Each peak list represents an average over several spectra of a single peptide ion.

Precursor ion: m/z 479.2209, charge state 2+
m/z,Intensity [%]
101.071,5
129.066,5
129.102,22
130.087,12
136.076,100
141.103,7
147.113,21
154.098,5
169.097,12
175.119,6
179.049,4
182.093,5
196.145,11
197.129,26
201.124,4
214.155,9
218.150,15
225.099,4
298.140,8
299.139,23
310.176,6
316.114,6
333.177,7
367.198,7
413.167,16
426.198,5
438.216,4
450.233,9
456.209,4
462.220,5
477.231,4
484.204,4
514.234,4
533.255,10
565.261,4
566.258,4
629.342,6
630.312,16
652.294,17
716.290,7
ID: QLSDM[Oxidation]GYK, probability 0.99
Mods: oxidation on M5
Calculated monoisotopic mass: 956.4273 Da
Share of listed intensity explained: 51%
Bonds covered: 5 of 7
Protein: Isocitrate lyase (aceA, P0A9G6)
Species: Escherichia coli
Stretches of unproven order: Q1-L2, S3-D4
Peak assignments: 101.071 -> a_1+ | 129.102 -> y_1-H2O+ | 130.087 -> y_1-NH3+ | 136.076 -> imm(Y) | 147.113 -> y_1+ | 214.155 -> a_2+ | 310.176 -> y_2+ | 367.198 -> y_3+ | 426.198 -> b_4-H2O+ | 450.233 -> y_4-CH4SO+ | 514.234 -> y_4+ | 565.261 -> y_5-CH4SO+ | 652.294 -> y_6-CH4SO+ | 716.290 -> y_6+

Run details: Sample from Escherichia coli. Which fragmentation method? HCD.